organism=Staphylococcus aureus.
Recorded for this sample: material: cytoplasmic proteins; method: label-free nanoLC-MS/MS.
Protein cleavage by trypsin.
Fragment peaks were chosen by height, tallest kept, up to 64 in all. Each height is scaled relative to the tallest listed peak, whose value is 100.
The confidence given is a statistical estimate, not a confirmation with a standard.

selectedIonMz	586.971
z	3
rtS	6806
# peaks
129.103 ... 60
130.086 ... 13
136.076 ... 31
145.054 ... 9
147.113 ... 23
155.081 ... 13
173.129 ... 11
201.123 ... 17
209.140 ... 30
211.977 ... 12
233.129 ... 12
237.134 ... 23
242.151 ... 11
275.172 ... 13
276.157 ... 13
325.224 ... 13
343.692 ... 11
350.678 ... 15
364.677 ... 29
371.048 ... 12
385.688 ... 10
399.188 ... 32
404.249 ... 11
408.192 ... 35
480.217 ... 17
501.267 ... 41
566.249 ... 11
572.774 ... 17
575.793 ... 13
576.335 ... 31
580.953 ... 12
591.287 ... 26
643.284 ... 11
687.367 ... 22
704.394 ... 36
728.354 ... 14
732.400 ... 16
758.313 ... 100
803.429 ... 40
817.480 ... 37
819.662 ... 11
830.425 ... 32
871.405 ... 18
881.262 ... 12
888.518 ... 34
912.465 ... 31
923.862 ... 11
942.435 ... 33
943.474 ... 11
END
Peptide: HVDAGYDIAIQTAKEK - 99%
Modified residues: none; Formula: C77H123N21O26; Share of listed intensity explained: 52%; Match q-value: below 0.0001; Taxon: Staphylococcus aureus; Order not fixed by the main ion series: H1-V2, D3-G5, T12-A13
Interpreted peaks:
147.113  y1
276.157  y2
404.249  y3
576.335  y5
704.394  y6
817.480  y7
888.518  y8
237.134  b2
480.217  b5
643.284  b6
758.313  b7
871.405  b8
942.435  b9
129.103  y1-H2O
130.086  y1-NH3
687.367  y6-NH3
343.692  y6-H2O++
209.140  a2
242.151  internal IQ
136.076  Y immonium